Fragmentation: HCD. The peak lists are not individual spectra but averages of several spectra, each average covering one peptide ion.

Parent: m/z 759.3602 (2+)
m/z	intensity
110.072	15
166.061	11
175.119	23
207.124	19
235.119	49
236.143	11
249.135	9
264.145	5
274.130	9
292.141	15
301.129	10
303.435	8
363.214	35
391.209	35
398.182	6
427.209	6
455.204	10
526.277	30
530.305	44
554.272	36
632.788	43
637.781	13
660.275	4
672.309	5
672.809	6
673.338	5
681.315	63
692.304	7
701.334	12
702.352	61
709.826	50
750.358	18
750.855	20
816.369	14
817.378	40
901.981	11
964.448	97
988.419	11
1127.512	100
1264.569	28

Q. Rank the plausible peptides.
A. VGPHYFDGDNQLR - high

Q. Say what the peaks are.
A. 110.07 [immonium H], 175.12 [y1+], 207.12 [PH-CO internal], 235.12 [PH internal], 236.14 [b3-H2O+], 292.14 [GPH internal], 301.13 [HY internal], 363.21 [a4+], 391.21 [b4+], 398.18 [PHY internal], 455.20 [GPHY internal], 526.28 [a5+], 530.31 [y4+], 554.27 [b5+], 632.79 [y10++], 660.28 [PHYFD internal], 672.31 [b12++], 672.81 [y11-NH3++], 673.34 [a6+], 681.32 [y11++], 701.33 [b6+], 702.35 [y6+], 709.83 [y12++], 750.36 [precursor-H2O++], 750.86 [precursor-H2O++ 13C], 816.37 [b7+], 817.38 [y7+], 964.45 [y8+], 988.42 [b9+], 1127.51 [y9+], 1264.57 [y10+]

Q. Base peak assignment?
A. The ion observed at m/z 1127.512 is y9+. It represents the last 9 residues (YFDGDNQLR), charge 1+.

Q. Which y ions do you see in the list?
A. y1, y4, y6, y7, y8, y9, y10, y11 and y12.